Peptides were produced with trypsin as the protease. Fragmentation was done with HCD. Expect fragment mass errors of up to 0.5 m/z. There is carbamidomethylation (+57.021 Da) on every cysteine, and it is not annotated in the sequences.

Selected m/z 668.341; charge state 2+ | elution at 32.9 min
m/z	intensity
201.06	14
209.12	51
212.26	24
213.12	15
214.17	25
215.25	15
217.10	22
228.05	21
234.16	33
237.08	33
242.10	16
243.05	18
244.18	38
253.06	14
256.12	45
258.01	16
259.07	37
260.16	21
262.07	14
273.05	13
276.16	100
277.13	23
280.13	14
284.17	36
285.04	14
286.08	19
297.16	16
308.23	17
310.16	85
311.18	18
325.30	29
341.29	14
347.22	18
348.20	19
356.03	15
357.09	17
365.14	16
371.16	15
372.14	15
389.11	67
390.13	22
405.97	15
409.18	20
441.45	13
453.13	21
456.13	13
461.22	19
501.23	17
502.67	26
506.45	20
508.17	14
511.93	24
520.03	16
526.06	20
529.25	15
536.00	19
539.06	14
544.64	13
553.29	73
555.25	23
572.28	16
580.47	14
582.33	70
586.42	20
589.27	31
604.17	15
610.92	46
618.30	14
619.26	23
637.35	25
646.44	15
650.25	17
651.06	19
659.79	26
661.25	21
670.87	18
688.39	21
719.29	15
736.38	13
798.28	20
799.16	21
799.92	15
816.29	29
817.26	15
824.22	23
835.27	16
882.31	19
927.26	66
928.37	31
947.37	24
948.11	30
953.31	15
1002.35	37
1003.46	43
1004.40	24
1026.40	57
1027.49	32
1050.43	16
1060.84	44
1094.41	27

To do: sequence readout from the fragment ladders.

The uncharged mass of the precursor at m/z 668.341 (2+) is 1334.667 Da.

The y-ion series, read from the C-terminus, with a start of 19.018 (water plus a proton):
y2 234.16: +215.14 = a gap that may be K/Q + S, or N + T (this step gives no order)
y3 347.22: +113.06 = L/I
y4 461.22: +114.00 = N
y5 589.27: +128.05 = K/Q
y6 688.39: +99.12 = V
y7 816.29: +127.90 = K/Q
y8 947.37: +131.08 = M
y9 1060.84: +113.47 = L/I
MH+ minus the last y ion: 274.83 = a gap that may be C(+57.02) + D, or F + K/Q, or K/Q + M(+15.99) (this step gives no order)

The b ladder begins at 1.007 (a proton) and is read from the N-terminus:
b2 276.16: +275.15 = a gap that may be C(+57.02) + D, or F + K/Q, or K/Q + M(+15.99) (this step gives no order)
b3 389.11: +112.95 = L/I
b4 520.03: +130.92 = M

Reading, N- to C-terminus: [gap 275.15]LM(K/Q)V(K/Q)NL[gap 215.14] (unresolved stretches are given as masses). L = Leu or Ile.

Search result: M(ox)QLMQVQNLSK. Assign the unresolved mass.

275.15 Da is M(ox)Q, whose residues add up to 275.094.
215.14 Da is SK, whose residues add up to 215.127.
Whole peptide: calculated 1334.669 Da, measured 1334.667.

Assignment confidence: almost certain
Peak annotations: y2-NH3+ (217.10) | y2+ (234.16) | b2-H2O+ (258.01) | b2-NH3+ (259.07) | b2+ (276.16) | y3+ (347.22) | b3-H2O+ (371.16) | b3+ (389.11) | b3+ 13C (390.13) | y4+ (461.22) | b4+ (520.03) | y5+ (589.27) | y6+ (688.39) | y7+ (816.29) | y7+ 13C (817.26) | y8+ (947.37) | y9+ (1060.84)